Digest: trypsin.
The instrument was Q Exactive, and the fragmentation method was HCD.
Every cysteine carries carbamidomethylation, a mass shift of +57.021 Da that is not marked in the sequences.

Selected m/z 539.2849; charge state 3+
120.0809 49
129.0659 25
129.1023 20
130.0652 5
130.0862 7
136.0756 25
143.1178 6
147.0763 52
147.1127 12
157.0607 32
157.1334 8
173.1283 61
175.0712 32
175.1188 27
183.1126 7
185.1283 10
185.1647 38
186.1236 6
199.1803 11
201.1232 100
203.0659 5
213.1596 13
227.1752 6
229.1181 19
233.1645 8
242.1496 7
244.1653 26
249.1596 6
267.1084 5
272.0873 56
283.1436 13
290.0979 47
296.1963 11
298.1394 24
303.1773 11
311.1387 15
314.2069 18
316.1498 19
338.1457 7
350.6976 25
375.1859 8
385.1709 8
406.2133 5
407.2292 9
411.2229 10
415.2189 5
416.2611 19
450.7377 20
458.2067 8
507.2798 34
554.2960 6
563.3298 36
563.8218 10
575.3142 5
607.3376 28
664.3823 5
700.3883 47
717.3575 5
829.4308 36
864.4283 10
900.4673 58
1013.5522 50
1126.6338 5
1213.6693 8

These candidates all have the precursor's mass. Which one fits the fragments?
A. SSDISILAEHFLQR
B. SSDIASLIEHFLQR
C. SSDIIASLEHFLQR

Candidate A.

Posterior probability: 0.99
Marked peaks: 120.0809 imm. F, 147.0763 a(2), 157.0607 b(2)-18, 157.1334 int LA-28, 173.1283 int IS-28, 175.0712 b(2), 175.1188 y(1), 183.1126 int IS-18, 185.1283 int LA, 199.1803 int IL-28, 201.1232 int IS, 203.0659 int SD, 227.1752 int IL, 229.1181 int DI, 242.1496 int LQ, 267.1084 int EH, 272.0873 b(3)-18, 290.0979 b(3), 296.1963 int ISI-18, 298.1394 int SDI-18, 303.1773 y(2), 314.2069 int ISI, 316.1498 int SDI, 338.1457 int AEH, 350.6976 y(5)(2+), 385.1709 b(4)-18, 406.2133 y(6)-18(2+), 415.2189 y(6)(2+), 416.2611 y(3), 450.7377 y(7)(2+), 507.2798 y(8)(2+), 563.3298 y(4), 563.8218 y(9)(2+), 607.3376 y(10)(2+), 700.3883 y(5), 829.4308 y(6), 900.4673 y(7), 1013.5522 y(8), 1126.6338 y(9), 1213.6693 y(10)